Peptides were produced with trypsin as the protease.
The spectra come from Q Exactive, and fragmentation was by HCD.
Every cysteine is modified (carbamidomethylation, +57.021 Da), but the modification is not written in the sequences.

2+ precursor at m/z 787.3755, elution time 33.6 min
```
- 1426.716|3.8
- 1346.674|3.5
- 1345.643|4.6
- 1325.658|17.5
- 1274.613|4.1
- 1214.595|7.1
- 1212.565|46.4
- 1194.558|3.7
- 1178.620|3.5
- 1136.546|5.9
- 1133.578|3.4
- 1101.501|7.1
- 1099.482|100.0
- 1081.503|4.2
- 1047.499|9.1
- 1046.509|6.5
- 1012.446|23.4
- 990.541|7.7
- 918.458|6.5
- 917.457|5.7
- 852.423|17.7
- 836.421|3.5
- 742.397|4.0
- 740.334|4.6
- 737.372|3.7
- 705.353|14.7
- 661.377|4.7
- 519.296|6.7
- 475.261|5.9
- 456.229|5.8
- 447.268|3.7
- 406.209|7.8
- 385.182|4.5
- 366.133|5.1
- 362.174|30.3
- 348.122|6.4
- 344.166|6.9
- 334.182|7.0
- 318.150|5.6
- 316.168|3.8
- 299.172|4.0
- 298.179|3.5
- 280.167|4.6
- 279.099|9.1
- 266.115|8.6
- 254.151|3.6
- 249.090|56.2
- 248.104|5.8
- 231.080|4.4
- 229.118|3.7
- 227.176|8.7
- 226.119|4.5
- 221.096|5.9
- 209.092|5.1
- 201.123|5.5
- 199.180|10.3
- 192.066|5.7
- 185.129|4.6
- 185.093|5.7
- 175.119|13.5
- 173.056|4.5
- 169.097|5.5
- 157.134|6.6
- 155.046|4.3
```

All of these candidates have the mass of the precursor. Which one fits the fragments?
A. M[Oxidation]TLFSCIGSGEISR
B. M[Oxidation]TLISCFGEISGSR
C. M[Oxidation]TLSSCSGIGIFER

Final answer: B, M[Oxidation]TLISCFGEISGSR.

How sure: 90%
Matched peaks: 175.12 -> y1, 406.21 -> y4, 519.30 -> y5, 705.35 -> y7, 852.42 -> y8, 1012.45 -> y9, 1099.48 -> y10, 1212.57 -> y11, 1325.66 -> y12, 1426.72 -> y13, 249.09 -> b2, 362.17 -> b3, 475.26 -> b4, 1194.56 -> y11-H2O, 185.09 -> b2-CH4SO, 231.08 -> b2-H2O, 298.18 -> b3-CH4SO, 344.17 -> b3-H2O, 221.10 -> a2, 334.18 -> a3, 199.18 -> internal LI-CO, 201.12 -> internal IS, 227.18 -> internal LI